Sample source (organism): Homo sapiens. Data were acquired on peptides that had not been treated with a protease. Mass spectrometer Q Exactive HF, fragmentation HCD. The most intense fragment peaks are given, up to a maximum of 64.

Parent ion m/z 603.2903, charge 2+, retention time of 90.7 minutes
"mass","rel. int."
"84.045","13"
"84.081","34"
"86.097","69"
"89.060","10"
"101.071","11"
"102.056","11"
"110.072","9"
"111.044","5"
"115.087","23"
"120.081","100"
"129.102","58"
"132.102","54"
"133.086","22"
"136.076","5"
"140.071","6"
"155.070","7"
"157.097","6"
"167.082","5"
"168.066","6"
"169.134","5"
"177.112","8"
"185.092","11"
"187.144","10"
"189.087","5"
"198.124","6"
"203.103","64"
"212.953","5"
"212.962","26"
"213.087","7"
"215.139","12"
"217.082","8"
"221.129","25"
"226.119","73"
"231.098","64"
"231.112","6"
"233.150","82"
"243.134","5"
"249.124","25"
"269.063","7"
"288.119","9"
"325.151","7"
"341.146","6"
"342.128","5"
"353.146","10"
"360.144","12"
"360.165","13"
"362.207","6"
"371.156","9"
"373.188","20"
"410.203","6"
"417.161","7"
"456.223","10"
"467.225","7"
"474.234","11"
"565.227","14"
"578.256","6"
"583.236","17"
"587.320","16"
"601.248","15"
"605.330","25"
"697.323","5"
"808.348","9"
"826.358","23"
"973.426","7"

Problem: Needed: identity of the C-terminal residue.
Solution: It is leucine or isoleucine (L/I).

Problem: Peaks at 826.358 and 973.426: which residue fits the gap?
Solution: Difference 147.068, in line with phenylalanine (F) (residue mass 147.068).

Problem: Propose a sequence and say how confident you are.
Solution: TEEGPSPQFTL [99%]

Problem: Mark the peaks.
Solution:
132.102,y1+
233.150,y2+
605.330,y5+
231.098,b2+
360.144,b3+
417.161,b4+
601.248,b6+
826.358,b8+
973.426,b9+
215.139,y2-H2O+
362.207,y3-H2O+
587.320,y5-H2O+
213.087,b2-H2O+
342.128,b3-H2O+
583.236,b6-H2O+
808.348,b8-H2O+
203.103,a2+
157.097,internal PS-CO
167.082,internal PS-H2O
185.092,internal PS
198.124,internal PQ-CO
221.129,internal FT-CO
226.119,internal PQ
231.112,internal FT-H2O
249.124,internal FT
371.156,internal EGPS
373.188,internal PQF
410.203,internal PSPQ
474.234,internal PQFT
84.045,immonium E-H2O
86.097,immonium L/I
101.071,immonium Q
102.056,immonium E
120.081,immonium F

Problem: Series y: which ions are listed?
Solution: y1, y2 and y5.